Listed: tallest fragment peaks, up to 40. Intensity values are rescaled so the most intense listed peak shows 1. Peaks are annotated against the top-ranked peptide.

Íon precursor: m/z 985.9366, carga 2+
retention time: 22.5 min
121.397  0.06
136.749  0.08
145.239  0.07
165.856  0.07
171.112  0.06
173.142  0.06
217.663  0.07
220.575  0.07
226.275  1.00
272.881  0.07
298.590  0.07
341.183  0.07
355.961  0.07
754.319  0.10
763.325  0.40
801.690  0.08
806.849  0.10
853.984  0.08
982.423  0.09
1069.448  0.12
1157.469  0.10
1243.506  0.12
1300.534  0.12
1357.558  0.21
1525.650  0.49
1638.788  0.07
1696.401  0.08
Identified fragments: y12 = 982.423; y13 +S = 1069.448; y15 +SS = 1243.506; y16 +G = 1300.534; y17 +G = 1357.558; y19 +PA = 1525.650; y19++ = 763.325; y20++ +S = 806.849; b2 +AV = 171.112; y19-H2O++ = 754.319; b4-H2O = 341.183
Candidates, best first:
1. AVSTSPAGGSSSGSSGGSSSGSGR	strong
PTMs: none | Formula: C73H123N27O37 | Precursor error: +0.7 ppm | Matched intensity: 47% | Backbone bonds with an ion: 8 of 23 | Protein: Band 7 domain-containing protein (CHLRE_19g750847v5, A0A2K3CNF3) | Residues: 375-398 | Species: Chlamydomonas reinhardtii | Observed mass: 1969.859 Da

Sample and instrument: The study covers Synechocystis sp. PCC 6803 and Chlamydomonas reinhardtii. The study identifies interaction partners of the chloroplast protein VIA1 and the thylakoid remodelling factor VIPP1, using FLAG and anti-VIPP1 co-immunoprecipitation with mass spectrometry in Chlamydomonas reinhardtii under standard and high light, in wild type and via1 backgrounds, with bead-only or untagged controls. A FLAG IP of a tagged VIA1 ortholog in Synechocystis sp. PCC 6803 tests conservation. Experimental condition: extract: co-immunoprecipitation eluate, in-gel trypsin digest. Proteolytic enzyme: trypsin. The data were collected using HCD fragmentation.